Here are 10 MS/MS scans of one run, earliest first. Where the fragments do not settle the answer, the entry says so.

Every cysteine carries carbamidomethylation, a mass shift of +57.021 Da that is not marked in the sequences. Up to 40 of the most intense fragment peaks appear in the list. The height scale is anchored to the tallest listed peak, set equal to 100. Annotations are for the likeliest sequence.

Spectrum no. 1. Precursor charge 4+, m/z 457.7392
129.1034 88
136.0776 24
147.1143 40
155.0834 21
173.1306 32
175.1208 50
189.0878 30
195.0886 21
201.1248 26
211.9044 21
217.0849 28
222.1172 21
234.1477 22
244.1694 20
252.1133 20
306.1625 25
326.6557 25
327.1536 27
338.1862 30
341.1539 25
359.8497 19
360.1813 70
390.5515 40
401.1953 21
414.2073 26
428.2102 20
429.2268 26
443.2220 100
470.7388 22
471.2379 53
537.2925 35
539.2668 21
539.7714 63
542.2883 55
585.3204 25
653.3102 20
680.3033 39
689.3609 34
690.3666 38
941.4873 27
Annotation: y1 +K (147.1143), y2 +S (234.1477), y6 2+ (360.1813), y12 3+ (471.2379), b2 +LS (201.1248), y1-H2O (129.1034), a2 (173.1306)
Candidate: LSESLHVVDENKNESK
Certainty: high
Chemical formula: C76H126N22O30
Error: +14.6 ppm
Explained intensity: 25%
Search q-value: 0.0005

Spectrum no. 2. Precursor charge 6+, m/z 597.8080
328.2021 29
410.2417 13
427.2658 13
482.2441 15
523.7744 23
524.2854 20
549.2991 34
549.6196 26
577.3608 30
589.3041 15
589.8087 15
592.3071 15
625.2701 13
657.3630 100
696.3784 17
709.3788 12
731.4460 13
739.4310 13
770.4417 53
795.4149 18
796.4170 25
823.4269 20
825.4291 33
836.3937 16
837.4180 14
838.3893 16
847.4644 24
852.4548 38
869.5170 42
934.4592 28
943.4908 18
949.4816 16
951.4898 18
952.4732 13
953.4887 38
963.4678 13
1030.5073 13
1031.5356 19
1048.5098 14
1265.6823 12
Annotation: y8 (847.4644), y12 (1265.6823), y9-NH3 (943.4908)
Candidate: WVDHKPASNMQTETVMQPHVPHAITVSVANEK
Certainty: low

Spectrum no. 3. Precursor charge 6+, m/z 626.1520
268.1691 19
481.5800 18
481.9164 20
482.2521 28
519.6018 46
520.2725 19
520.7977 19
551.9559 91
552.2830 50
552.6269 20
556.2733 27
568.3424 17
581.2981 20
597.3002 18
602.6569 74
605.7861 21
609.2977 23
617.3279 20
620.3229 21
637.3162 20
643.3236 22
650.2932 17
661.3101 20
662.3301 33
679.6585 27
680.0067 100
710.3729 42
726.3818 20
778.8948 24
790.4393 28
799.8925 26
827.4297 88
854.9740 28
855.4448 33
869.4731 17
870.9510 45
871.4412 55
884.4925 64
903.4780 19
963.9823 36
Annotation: y13 2+ (710.3729), y14 2+ +H (778.8948), y14 3+ (519.6018), y15 2+ +P (827.4297), y15 3+ (551.9559), y16 2+ +S (870.9510), y17 2+ +W (963.9823), b10 2+ (605.7861), b11 2+ +I (662.3301), b13 2+ +FQ (799.8925)
Candidate: LHSFESHKDEIFQVQWSPHNETILASSGTDRR
Certainty: high
Chemical formula: C164H247N49O53
Error: +14.5 ppm
Explained intensity: 34%
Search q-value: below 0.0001

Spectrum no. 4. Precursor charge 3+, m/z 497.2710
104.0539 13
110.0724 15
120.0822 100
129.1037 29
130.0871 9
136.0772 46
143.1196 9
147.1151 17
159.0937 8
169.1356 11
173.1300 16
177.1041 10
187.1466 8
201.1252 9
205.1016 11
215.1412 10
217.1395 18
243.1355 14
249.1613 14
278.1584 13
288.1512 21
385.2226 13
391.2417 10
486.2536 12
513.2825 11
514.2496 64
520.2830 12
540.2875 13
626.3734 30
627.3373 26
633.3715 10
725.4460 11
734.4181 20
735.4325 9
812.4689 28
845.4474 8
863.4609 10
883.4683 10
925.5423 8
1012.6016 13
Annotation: y1 +K (147.1151), y2 +M (278.1584), y3 +I (391.2417), y4 +E (520.2830), y5 +L (633.3715), y6 +T (734.4181), y7 +E (863.4609), b2 +RM (288.1512), b4 +PE (514.2496), b5 +L (627.3373), y1-H2O (129.1037), y1-NH3 (130.0871), y7-H2O (845.4474), a4 (486.2536), Imm-M (104.0539)
Candidate: RMPELETLEIMK
Certainty: very high
Chemical formula: C64H112N16O20S2
Error: +15.5 ppm
Explained intensity: 38%
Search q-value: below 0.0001

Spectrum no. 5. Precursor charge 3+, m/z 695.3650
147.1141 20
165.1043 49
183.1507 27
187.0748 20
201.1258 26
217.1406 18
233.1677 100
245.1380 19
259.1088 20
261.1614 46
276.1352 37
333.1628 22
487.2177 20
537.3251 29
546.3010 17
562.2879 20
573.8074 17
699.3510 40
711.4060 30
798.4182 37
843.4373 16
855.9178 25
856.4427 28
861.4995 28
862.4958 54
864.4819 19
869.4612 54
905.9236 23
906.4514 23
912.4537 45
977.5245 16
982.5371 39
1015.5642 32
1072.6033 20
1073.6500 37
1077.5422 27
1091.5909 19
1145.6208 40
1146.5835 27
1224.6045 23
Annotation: y1 +K (147.1141), y9 (1077.5422), y10 +F (1224.6045), y14 2+ (855.9178), y15 2+ +I (912.4537), b2 +FI (261.1614), a2 (233.1677)
Candidate: FIIDEELFGQTHQHELK
Certainty: high
Chemical formula: C95H142N24O29
Error: +17.1 ppm
Explained intensity: 24%
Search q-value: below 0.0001

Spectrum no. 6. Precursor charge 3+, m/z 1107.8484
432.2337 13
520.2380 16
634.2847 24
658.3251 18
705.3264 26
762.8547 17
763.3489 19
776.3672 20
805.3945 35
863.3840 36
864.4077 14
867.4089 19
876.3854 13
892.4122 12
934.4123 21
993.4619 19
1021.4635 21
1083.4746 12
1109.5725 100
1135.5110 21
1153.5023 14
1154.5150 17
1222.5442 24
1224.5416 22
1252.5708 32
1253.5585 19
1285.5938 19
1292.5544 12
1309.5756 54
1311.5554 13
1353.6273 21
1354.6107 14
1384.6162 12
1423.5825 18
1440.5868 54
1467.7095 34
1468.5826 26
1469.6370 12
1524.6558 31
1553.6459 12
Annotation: y5 (520.2380), y6 +N (634.2847), y7 +A (705.3264), y8 +A (776.3672), y9 +S (863.3840), y10 +A (934.4123), y11 +S (1021.4635), y12 +N (1135.5110), y13 +S (1222.5442), y14 +S (1309.5756), y15 +M (1440.5868), b6 (658.3251), b7 +F (805.3945), b8 +S (892.4122), b9 +T (993.4619), b10 +C (1153.5023), b11 +V (1252.5708), b12 +T (1353.6273), b14 +NG (1524.6558), b14 2+ (762.8547), y14-NH3 (1292.5544), y15-NH3 (1423.5825), b16-NH3 2+ (876.3854), b10 M+1 (1154.5150)
Candidate: RGSDELFSTCVTNGPFIMSSNSASAANGNDSK
Certainty: very high
Chemical formula: C135H213N41O53S2
Error: +16.8 ppm
Explained intensity: 62%
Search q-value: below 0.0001

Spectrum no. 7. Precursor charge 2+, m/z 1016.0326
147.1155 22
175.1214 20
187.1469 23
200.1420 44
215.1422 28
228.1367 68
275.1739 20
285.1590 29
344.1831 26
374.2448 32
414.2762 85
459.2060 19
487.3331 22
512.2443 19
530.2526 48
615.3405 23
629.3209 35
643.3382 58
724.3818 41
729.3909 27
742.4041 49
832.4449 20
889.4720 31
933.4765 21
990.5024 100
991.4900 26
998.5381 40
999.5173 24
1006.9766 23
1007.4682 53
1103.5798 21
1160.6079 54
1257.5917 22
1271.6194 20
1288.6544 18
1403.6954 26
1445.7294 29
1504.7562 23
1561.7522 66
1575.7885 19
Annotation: y1 +K (147.1155), y6 (724.3818), y13 (1445.7294), b2 +TI (215.1422), b3 +E (344.1831), b6 +LEG (643.3382), a2 (187.1469), a6 (615.3405)
Candidate: TIELEGGLLEDHFETTVK
Certainty: high
Chemical formula: C90H143N21O32
Error: +14.7 ppm
Explained intensity: 18%
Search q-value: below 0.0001
Apparently also in the isolation window: NIGWGTDQGIGGFGEEPGIK (2+, m/z 1016.51): b2 (228.1367), b3 (285.1590), y4 (414.2762), y9 (933.4765), y10 (990.5024), y11 (1103.5798), y12 (1160.6079), y14 (1403.6954)

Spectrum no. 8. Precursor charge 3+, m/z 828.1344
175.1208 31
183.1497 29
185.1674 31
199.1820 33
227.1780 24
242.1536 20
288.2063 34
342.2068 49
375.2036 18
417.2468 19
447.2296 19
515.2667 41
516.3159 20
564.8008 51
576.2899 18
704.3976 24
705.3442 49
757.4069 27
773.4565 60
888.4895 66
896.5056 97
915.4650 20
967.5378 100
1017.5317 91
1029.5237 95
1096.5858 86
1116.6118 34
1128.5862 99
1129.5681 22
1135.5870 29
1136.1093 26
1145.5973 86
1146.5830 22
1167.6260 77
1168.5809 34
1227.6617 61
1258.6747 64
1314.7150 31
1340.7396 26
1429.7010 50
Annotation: y18 2+ (1135.5870), y18 3+ (757.4069), a2 (185.1674)
Candidate: VIPLEYLEAIHHLHEEWLIK
Certainty: low

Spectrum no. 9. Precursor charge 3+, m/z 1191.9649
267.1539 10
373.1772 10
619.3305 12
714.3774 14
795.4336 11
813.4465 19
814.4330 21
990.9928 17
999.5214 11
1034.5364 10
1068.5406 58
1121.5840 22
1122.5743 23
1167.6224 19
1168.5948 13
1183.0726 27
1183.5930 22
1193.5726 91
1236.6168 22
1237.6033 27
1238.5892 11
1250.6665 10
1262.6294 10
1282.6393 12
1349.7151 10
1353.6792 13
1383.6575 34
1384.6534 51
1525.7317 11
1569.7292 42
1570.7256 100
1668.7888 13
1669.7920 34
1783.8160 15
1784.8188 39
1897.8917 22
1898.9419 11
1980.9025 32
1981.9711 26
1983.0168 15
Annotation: y11 (1282.6393), y12 +A (1353.6792), y14 +TA (1525.7317), y19 2+ (990.9928), b10 (1068.5406), b11 +V (1167.6224), a2 (267.1539)
Candidate: FFTSGTVTVQVLEAIPTSGLTAADVPALVDTCHR
Certainty: low

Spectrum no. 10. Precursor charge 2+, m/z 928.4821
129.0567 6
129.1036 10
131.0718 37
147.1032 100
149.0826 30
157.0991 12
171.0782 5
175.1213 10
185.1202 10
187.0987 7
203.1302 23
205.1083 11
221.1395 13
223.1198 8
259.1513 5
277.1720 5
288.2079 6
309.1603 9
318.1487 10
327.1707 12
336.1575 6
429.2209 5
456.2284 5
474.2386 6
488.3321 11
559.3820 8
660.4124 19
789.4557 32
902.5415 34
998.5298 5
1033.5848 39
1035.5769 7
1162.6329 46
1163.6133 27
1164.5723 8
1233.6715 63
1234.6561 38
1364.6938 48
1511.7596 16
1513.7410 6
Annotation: y1 +R (175.1213), y2 +L (288.2079), y6 (660.4124), y7 +E (789.4557), y8 +L (902.5415), y9 +M (1033.5848), y10 +E (1162.6329), y11 +A (1233.6715), b2 +GV (157.0991), b4-H2O (327.1707), b5-H2O (474.2386), a2 (129.1036), int(STF-H2O) (318.1487), int(STF) (336.1575)
Candidate: GVSTFMAEMLETASILR
Certainty: very high
Chemical formula: C80H134N20O26S2
Error: +14.9 ppm
Explained intensity: 40%
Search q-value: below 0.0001

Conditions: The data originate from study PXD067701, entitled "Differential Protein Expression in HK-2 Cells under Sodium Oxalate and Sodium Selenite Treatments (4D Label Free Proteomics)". The sample comes from Homo sapiens. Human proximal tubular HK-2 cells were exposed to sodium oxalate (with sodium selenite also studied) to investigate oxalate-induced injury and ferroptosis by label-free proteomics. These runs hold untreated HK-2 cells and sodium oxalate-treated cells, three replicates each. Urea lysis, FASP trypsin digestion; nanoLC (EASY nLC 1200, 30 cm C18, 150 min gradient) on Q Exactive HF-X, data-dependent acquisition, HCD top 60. Protein digestion was performed with trypsin. Fragmentation | HCD.